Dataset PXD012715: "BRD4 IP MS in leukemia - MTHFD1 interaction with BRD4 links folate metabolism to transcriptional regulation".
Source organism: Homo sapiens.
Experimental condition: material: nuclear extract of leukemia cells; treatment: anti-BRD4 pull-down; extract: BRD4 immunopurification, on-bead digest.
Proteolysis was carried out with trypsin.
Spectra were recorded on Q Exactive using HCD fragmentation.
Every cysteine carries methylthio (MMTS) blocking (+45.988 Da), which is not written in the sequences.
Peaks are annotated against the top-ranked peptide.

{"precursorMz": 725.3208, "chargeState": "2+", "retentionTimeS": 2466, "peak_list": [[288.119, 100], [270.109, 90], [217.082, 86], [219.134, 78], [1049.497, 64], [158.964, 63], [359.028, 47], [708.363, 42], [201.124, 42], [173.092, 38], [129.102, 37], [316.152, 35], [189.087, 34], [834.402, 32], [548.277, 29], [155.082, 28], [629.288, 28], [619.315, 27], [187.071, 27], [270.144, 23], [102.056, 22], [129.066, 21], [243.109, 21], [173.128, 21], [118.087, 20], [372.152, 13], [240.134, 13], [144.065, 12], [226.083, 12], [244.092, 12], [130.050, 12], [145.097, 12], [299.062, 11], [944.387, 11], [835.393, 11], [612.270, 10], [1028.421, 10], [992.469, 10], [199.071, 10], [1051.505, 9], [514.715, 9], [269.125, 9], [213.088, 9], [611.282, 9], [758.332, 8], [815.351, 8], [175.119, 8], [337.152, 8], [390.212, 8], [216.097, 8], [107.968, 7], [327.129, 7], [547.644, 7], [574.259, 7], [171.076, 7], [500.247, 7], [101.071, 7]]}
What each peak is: 101.07: a2, 102.06: immonium E, 118.09: y1, 129.07: b2, 201.12: y2-H2O, 219.13: y2, 226.08: b3-NH3, 243.11: b3, 270.11: int GET-H2O, 288.12: int GET, 316.15: y3-H2O, 372.15: b4, 500.25: b5, 514.72: b10-NH3++, 611.28: b6-H2O, 612.27: b6-NH3, 629.29: b6, 758.33: b7, 815.35: b8, 1028.42: b10-NH3
Top candidate: AGNEKEEGETADTV (0.99)
Chemical formula: C57H92N16O28
Bond coverage: 9 of 13
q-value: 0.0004
Species: Homo sapiens
Cleavage: one end was not made by the enzyme